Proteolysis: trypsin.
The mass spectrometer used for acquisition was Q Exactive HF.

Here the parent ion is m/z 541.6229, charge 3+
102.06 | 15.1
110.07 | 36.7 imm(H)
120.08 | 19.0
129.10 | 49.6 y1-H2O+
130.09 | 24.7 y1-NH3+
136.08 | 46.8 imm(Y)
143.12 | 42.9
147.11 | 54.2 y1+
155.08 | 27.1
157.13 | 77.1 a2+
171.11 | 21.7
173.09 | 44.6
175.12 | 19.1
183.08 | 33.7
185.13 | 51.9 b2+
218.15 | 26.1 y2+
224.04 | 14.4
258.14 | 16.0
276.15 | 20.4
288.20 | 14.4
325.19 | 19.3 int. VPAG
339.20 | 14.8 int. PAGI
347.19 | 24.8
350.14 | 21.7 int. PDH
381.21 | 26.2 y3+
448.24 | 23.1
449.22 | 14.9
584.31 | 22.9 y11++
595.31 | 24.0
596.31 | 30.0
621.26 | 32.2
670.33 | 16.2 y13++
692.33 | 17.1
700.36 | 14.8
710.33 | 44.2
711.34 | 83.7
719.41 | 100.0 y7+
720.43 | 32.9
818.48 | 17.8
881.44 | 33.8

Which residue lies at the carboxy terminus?
Lysine, i.e. K.

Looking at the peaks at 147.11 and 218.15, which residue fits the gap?
The spacing comes out at 71.04. That corresponds to alanine (A), residue mass 71.04.

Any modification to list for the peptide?
Negative.

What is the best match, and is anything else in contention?
LAVGDPDHVPAGIYAK
How sure: high, 99%

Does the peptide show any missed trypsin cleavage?
None present.

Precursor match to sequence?
Referenced to the computed m/z of 541.6227, the error is +0.3 ppm.

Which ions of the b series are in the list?
b2.